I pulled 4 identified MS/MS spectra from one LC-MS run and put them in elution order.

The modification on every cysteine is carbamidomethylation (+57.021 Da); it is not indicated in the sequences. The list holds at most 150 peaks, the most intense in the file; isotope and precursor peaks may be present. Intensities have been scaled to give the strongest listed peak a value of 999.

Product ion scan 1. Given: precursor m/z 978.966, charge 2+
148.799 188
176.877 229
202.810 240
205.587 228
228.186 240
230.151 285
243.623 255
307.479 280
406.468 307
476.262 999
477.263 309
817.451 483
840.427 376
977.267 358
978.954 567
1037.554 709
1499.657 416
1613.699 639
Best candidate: ITKDDCADGYLLDGFPR with an M+1 precursor (probable)
Peaks accounted for:
476.262 y(4)
817.451 y(7)
1037.554 y(9)
1613.699 y(14)
230.151 TK internal
477.263 y(4) iso1

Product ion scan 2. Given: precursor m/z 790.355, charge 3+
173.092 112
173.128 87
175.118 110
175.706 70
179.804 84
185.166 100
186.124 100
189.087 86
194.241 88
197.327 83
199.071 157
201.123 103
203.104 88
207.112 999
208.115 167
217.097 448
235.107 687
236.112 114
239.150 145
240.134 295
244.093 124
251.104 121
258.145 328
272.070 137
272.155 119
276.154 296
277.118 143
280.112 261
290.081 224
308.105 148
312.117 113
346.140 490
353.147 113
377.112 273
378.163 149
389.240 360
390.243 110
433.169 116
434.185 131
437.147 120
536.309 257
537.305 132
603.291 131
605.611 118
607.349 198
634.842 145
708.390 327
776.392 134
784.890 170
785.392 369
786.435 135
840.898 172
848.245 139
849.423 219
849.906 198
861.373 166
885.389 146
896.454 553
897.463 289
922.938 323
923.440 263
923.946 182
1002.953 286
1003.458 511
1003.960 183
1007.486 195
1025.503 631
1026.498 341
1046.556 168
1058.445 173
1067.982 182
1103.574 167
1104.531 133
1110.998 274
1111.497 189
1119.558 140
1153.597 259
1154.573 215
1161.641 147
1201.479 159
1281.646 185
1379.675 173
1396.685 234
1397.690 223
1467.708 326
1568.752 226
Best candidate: FSECFETADQKEGMTAFLEK with an M+1 precursor (secure)
Peaks accounted for:
276.154 y(2)
389.240 y(3)
536.309 y(4)
607.349 y(5)
708.390 y(6)
896.454 y(8)
1025.503 y(9)
1153.597 y(10)
1281.646 y(11)
1396.685 y(12)
1467.708 y(13)
1568.752 y(14)
784.890 y(14)^2+
922.938 y(16)^2+
1002.953 y(17)^2+
1110.998 y(19)^2+
235.107 b(2)
258.145 y(2)-H2O
1007.486 y(9)-H2O
1379.675 y(12)-NH3
840.898 y(15)-NH3^2+
217.097 b(2)-H2O
346.140 b(3)-H2O
207.112 a(2)
173.092 TA internal
244.093 DQ internal
272.070 EC-H2O internal
277.118 FE internal
280.112 CF-CO internal
290.081 EC internal
308.105 CF internal
377.112 SEC internal
378.163 FET internal
437.147 ECF internal
208.115 a(2) iso1
236.112 b(2) iso1
390.243 y(3) iso1
785.392 y(14)^2+ iso1
897.463 y(8) iso1
923.440 y(16)^2+ iso1
923.946 y(16)^2+ iso2
1003.458 y(17)^2+ iso1
1003.960 y(17)^2+ iso2
1026.498 y(9) iso1
1111.497 y(19)^2+ iso1
1397.690 y(12) iso1

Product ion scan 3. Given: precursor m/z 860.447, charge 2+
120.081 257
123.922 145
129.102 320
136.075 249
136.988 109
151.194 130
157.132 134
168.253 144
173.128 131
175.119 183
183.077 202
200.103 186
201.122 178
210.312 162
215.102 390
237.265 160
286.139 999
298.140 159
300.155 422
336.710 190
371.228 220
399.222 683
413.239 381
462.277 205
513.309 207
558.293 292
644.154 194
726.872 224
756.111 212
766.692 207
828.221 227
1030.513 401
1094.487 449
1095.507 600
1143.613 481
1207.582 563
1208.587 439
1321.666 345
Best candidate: VDALIIGGGMAYTFYK with an M+1 precursor (probable)
Peaks accounted for:
558.293 y(4)
1094.487 y(10)
1207.582 y(11)
215.102 b(2)
286.139 b(3)
399.222 b(4)
129.102 y(1)-H2O
371.228 a(4)
300.155 DAL internal
413.239 DALI internal
120.081 Imm-F
136.075 Imm-Y
1208.587 y(11) iso1

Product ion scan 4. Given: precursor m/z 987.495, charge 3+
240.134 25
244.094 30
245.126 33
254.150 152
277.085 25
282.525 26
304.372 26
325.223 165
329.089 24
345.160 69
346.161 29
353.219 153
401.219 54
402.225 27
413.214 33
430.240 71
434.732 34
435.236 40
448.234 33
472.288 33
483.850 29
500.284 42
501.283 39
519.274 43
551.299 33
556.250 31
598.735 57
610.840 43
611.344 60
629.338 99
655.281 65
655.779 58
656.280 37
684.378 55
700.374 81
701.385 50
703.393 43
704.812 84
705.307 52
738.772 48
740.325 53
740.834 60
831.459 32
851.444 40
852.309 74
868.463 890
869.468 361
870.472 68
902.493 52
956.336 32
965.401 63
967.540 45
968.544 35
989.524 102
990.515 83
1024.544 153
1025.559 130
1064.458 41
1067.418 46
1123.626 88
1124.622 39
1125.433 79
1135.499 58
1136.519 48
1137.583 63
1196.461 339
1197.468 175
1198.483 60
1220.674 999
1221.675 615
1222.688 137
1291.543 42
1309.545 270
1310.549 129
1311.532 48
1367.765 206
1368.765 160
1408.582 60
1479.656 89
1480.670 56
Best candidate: ALCPEM(ox)ADYELVAIFPVGVPAAGAAPASR with an M+1 precursor (probable); else ALCP(ox)EMADYELVAIFPVGVPAAGAAPASR with an M+1 precursor (outside chance)
The doubt is over which residue is modified.
Peaks accounted for, taking the likeliest candidate:
430.240 y(4)
629.338 y(7)
700.374 y(8)
868.463 y(10)
434.732 y(10)^2+
967.540 y(11)
1024.544 y(12)
1123.626 y(13)
1220.674 y(14)
610.840 y(14)^2+
684.378 y(15)^2+
345.160 b(3)
1067.418 b(9)
1196.461 b(10)
1309.545 b(11)
1479.656 b(13)
245.126 y(2)-NH3
413.214 y(4)-NH3
851.444 y(10)-NH3
1291.543 b(11)-H2O
240.134 PAA internal
254.150 PVG internal
277.085 EM(ox) internal
353.219 PVGV internal
401.219 FPVG internal
346.161 b(3) iso1
402.225 FPVG internal iso1
435.236 y(10)^2+ iso1
611.344 y(14)^2+ iso1
869.468 y(10) iso1
870.472 y(10) iso2
968.544 y(11) iso1
1124.622 y(13) iso1
1197.468 b(10) iso1
1221.675 y(14) iso1
1222.688 y(14) iso2
1310.549 b(11) iso1
1480.670 b(13) iso1

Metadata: Species listed for the study: Anaerostipes caccae and Pseudoramibacter alactolyticus. The sample: material: cells; time: mid-exponential phase. The proteins were cleaved with trypsin. How were the spectra acquired? On Q Exactive, using HCD.